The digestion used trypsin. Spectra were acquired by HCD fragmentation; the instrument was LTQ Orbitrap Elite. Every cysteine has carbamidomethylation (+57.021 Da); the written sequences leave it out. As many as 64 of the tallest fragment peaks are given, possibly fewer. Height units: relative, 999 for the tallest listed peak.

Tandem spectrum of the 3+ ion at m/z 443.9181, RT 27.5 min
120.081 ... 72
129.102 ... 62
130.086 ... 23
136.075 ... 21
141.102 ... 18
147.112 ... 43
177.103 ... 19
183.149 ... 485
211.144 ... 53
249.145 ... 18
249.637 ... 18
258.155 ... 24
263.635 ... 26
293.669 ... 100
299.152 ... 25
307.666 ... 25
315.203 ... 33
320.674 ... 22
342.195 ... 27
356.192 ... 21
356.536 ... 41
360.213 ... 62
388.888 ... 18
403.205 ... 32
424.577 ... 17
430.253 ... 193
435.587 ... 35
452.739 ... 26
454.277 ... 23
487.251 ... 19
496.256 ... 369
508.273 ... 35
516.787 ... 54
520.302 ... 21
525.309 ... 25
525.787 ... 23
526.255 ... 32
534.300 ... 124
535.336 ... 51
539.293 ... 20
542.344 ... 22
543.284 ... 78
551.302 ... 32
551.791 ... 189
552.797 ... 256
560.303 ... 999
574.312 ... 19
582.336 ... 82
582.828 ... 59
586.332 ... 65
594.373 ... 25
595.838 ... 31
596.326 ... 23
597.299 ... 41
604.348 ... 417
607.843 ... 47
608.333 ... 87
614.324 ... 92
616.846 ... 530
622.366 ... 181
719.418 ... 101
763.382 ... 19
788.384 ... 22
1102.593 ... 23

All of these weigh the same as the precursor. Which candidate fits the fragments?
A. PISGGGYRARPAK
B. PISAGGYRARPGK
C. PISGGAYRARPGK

Answer: A
A count of matched b and y ions gives 8 for A, 5 for B and 5 for C.

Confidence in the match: secure
Peaks accounted for:
mz,ion
147.112,y1
315.203,y3
542.344,y5
516.787,y10^2+
560.303,y11^2+
616.846,y12^2+
211.144,b2
508.273,b10^2+
129.102,y1-18
130.086,y1-17
454.277,y4-17
525.309,y5-17
551.302,y11-18^2+
551.791,y11-17^2+
607.843,y12-18^2+
608.333,y12-17^2+
183.149,a2
136.075,immonium Y